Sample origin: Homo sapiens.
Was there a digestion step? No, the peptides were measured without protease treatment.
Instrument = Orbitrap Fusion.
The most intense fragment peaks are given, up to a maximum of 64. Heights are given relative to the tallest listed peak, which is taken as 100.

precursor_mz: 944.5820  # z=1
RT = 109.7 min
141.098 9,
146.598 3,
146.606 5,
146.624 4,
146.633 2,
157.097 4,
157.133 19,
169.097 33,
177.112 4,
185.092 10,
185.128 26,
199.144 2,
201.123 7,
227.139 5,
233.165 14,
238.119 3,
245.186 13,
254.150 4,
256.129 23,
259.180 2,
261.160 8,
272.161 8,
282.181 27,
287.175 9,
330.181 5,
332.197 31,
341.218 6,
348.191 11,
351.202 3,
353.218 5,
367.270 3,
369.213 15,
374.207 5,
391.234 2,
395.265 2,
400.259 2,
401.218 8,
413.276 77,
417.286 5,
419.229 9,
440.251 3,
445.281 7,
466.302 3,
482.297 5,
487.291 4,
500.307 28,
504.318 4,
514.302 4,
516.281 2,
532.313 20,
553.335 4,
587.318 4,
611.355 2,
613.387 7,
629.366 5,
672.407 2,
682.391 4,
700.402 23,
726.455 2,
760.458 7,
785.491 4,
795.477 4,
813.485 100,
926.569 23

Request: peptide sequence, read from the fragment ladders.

The uncharged mass of the precursor at m/z 944.5820 (1+) is 943.575 Da.

Series: y; read from: C-terminus; start: water plus a proton (19.018):
y2 245.186: +226.168 = perhaps L/I + L/I
y4 413.276: +168.090 = a mass that would fit A + P
y5 500.307: +87.031 = S
y6 613.387: +113.080 = L/I
y7 760.458: +147.071 = F
Remaining mass between the last y ion and MH+: 184.12 = a mass that would fit A + L/I

b-ion ladder, read starting at the N-terminus, from a single proton (1.007):
b2 185.128: +184.121 = a mass that would fit A + L/I
b3 332.197: +147.069 = F
b4 445.281: +113.084 = L/I
b5 532.313: +87.032 = S
b6 629.366: +97.053 = P
b7 700.402: +71.036 = A
b8 813.485: +113.083 = L/I
Mass difference, last b ion to MH+ minus H2O: 113.09 = L/I

The steps fix (184.121 Da)FLSPALL, where a mass stands for residues that they leave open. Any L could be I.

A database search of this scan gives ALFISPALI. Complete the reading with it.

The gap of 184.121 is AL, calculated 184.121.
Calculated mass 943.574 Da; observed 943.575 Da.

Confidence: 99%
Peaks accounted for: 813.49 b8, 413.28 y4, 169.10 int. PA, 332.20 b3, 500.31 y5, 282.18 int. PAL, 185.13 b2, 926.57 precursor-H2O, 256.13 int. SPA, 700.40 b7, 532.31 b5, 157.13 a2, 369.21 int. ISPA, 233.17 int. LF-CO, 245.19 y2, 348.19 int. FIS, 185.09 int. SP, 261.16 int. LF, 201.12 int. IS, 613.39 y6, 445.28 b4, 760.46 y7, 330.18 int. FIS-H2O, 629.37 b6, 417.29 a4, 482.30 y5-H2O, 157.10 int. SP-CO, 514.30 b5-H2O, 785.49 a8, 795.48 b8-H2O, 504.32 a5, 682.39 b7-H2O, 238.12 int. SPA-H2O, 672.41 a7, 611.36 b6-H2O, 395.27 y4-H2O